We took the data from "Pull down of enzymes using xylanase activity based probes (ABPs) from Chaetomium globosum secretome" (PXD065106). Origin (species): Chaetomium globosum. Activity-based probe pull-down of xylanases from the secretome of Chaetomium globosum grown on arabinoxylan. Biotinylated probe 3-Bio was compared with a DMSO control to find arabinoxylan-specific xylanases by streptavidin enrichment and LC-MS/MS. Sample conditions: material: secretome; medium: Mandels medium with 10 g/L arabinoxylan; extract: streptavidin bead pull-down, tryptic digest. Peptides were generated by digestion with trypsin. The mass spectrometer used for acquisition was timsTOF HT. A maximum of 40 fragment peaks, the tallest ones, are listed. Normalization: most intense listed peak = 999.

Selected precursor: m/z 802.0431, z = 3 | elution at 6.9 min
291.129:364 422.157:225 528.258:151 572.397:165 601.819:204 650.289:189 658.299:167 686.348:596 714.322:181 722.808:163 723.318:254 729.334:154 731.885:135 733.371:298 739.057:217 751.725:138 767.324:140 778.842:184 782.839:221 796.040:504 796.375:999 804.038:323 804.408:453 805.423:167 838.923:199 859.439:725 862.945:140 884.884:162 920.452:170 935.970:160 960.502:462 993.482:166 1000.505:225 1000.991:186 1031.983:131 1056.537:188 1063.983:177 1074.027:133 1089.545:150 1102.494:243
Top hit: EEYEEHQKELEGVANPIMMK
Assignment confidence: 0.90
Also possible: none in contention
Modified residues: none
Calculated monoisotopic mass: 2403.1086 Da
Mass error: -0.5 ppm
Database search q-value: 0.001
Protein match: Heat shock 70 kDa protein (CHGG_08262, Q2GUU2)
Observed mass: 2403.107 Da
Ion assignments: 733.371 = y6; 804.408 = y7; 960.502 = y9; 1089.545 = y10; 601.819 = y11²⁺; 862.945 = y15²⁺; 422.157 = b3; 658.299 = b10²⁺; 722.808 = b11²⁺; 1063.983 = b18²⁺; 884.884 = b15-NH3²⁺; 796.040 = precursor-H2O³⁺; 796.375 = precursor-NH3³⁺